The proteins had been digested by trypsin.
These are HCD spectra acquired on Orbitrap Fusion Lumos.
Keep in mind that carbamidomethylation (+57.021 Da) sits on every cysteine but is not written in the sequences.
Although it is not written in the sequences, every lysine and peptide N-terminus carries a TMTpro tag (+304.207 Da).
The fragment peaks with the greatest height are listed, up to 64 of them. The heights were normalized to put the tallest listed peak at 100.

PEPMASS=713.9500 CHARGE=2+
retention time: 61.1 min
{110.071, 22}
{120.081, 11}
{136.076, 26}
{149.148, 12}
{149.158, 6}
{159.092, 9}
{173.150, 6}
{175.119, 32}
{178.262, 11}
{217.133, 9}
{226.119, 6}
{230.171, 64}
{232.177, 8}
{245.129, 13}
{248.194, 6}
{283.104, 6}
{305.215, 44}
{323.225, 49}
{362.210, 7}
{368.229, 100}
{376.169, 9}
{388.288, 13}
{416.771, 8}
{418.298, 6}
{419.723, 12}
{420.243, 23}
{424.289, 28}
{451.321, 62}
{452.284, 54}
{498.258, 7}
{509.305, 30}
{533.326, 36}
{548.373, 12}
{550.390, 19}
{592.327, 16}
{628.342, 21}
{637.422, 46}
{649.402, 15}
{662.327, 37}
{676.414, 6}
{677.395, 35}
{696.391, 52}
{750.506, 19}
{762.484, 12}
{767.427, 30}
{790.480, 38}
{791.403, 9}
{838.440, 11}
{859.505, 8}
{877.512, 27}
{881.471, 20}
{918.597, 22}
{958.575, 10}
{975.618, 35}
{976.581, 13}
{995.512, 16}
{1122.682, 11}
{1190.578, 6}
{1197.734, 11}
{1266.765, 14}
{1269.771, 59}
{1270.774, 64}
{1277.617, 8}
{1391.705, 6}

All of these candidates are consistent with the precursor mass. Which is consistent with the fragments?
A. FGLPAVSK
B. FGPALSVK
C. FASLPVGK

The answer is B. Compare the matched b and y ions: 8 for A, 12 for B and 4 for C.

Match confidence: almost certain, 99%
Identified fragments:
451.321  y(1)
452.284  b(1)
637.422  y(3)
305.215  tag ion
790.480  b(5)
975.618  y(7)
677.395  b(4)
509.305  b(2)
424.289  a(1)
877.512  b(6)
918.597  y(6)
750.506  y(4)
550.390  y(2)
649.402  a(4)
976.581  b(7)
762.484  a(5)
120.081  imm. F
958.575  b(7)-H2O
859.505  b(6)-H2O
226.119  int GPA